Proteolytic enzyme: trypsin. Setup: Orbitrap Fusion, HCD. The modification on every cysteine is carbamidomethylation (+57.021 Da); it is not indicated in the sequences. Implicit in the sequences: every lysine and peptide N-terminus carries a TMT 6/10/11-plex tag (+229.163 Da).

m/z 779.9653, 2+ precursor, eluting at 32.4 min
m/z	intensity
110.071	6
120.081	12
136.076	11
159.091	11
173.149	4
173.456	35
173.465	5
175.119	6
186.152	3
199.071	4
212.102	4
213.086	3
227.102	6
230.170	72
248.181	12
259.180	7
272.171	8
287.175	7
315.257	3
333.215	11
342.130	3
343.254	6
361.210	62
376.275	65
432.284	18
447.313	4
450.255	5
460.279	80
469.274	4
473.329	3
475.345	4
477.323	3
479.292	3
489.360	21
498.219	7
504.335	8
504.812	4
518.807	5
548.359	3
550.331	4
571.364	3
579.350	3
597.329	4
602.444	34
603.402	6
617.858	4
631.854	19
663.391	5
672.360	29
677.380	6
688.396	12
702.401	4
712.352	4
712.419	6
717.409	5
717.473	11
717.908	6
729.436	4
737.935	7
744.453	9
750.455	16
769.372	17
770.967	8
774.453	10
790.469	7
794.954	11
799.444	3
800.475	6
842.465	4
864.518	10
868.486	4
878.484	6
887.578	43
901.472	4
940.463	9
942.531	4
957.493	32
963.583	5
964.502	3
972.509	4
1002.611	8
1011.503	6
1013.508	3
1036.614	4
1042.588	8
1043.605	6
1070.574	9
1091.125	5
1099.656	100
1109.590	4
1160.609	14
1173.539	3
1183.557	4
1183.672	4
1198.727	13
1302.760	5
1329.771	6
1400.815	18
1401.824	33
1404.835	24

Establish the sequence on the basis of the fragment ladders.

Precursor at m/z 779.9653 and 2+, hence neutral mass 1557.916 Da.

With water plus a proton (19.018) as the starting point, the y ladder from the C-terminus reads:
y1 376.275: +357.257 = K(+229.16)
y2 489.360: +113.085 = L/I
y3 602.444: +113.084 = L/I
y4 717.473: +115.029 = D
y6 887.578: +170.105 = a gap consistent with A + V, or G + L/I
y7 1002.611: +115.033 = maybe D
y8 1099.656: +97.045 = P
y9 1198.727: +99.071 = V
MH+ exceeds the last y ion by 360.20, corresponding to M with the terminal +229.16

The b-ion series, read from the N-terminus, with a start of 1.007 (one proton):
b1 361.210: +360.203 = M with the terminal +229.16
b2 460.279: +99.069 = V
b4 672.360: +212.081 = a gap consistent with D + P
b6 842.465: +170.105 = a gap consistent with A + V, or G + L/I
b7 957.493: +115.028 = D
b8 1070.574: +113.081 = L/I
MH+ less water exceeds the last b ion by 470.34, corresponding to a gap consistent with K(+229.16) + L/I

That gives MVP<gap 115.033><gap 170.105>DLLK; these steps do not settle the rest. Mass does not tell L from I, so L stands for either.

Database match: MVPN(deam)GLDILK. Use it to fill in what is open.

The gap of 115.033 is N(deam), calculated 115.027.
The gap of 170.105 is GL, calculated 170.106.
Total: 1557.921 Da calculated, 1557.916 Da from the precursor.

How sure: firm
Peak annotations: 213.086 = int. PN(deam), 230.170 = cleaved tag, 333.215 = a1, 361.210 = b1, 376.275 = y1, 432.284 = a2, 460.279 = b2, 489.360 = y2, 498.219 = int. PN(deam)GLD, 550.331 = y8^2, 602.444 = y3, 672.360 = b4, 712.352 = b5-NH3, 717.473 = y4, 770.967 = p-H2O^2, 842.465 = b6, 887.578 = y6, 940.463 = b7-NH3, 957.493 = b7, 1002.611 = y7, 1042.588 = a8, 1070.574 = b8, 1099.656 = y8, 1198.727 = y9